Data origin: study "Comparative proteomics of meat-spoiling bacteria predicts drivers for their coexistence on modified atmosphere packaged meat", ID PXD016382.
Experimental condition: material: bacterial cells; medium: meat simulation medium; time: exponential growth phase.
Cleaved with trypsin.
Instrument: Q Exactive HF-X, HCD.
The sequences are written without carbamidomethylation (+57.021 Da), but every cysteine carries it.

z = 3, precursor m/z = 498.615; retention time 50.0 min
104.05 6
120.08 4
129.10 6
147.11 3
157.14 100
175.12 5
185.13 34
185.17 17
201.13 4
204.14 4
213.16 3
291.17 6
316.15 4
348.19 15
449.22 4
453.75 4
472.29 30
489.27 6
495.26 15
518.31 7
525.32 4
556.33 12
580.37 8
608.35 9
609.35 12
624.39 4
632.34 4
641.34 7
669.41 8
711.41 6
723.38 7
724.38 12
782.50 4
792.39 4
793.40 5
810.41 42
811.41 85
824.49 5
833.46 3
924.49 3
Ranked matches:
* VILD[Dehydrated]HTFVDPSLR	0.25
* VILDHT[Dehydrated]FVDPSLR	0.15
* something unlisted	0.60
Annotation under the best match:
  175.12 y1
  472.29 y4
  833.46 y7
  641.34 y11++
  213.16 b2
  632.34 y11-H2O++
  185.17 a2
  120.08 imm F